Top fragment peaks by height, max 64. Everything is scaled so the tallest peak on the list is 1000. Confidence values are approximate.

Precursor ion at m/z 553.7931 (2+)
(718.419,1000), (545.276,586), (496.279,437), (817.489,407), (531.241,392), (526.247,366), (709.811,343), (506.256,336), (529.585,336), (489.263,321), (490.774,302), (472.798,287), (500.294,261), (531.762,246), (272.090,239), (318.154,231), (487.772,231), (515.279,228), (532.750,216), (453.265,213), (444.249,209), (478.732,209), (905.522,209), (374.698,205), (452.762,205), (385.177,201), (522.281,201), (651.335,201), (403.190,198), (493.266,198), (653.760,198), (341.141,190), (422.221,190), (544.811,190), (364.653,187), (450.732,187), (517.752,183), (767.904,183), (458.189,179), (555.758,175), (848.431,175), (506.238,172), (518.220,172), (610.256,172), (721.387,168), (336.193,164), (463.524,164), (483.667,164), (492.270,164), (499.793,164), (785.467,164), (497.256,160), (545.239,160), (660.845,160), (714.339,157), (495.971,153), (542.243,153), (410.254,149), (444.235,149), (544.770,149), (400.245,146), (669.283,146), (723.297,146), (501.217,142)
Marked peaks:
  272.090 b3-H2O+
  400.245 y7-H2O++
  444.249 y8-NH3++
  452.762 y8++
  453.265 y8++ M+1
  458.189 b5-H2O+
  487.772 y9-NH3++
  496.279 y9++
  545.276 precursor-NH3++
  718.419 y6+
  817.489 y7+
Rank 1: DSSVSNKITR, 90%
Backbone bonds with an ion: 4 of 9 | Protein match: Complement C3 (LOC528040, E1B805) | Position in protein: 478-487 | Taxon: Bos taurus | Precursor neutral mass: 1105.572 Da | Order not fixed by the main ion series: S5-R10

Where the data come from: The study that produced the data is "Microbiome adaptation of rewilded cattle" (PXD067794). Taxonomy: Bos taurus. Experimental condition: material: feces; setting: rewilded free-ranging herd, forest and coastal foraging; extract: microbial cell protein, in-gel tryptic digest. The peptides come from proteins digested with trypsin. Instrument: timsTOF Pro.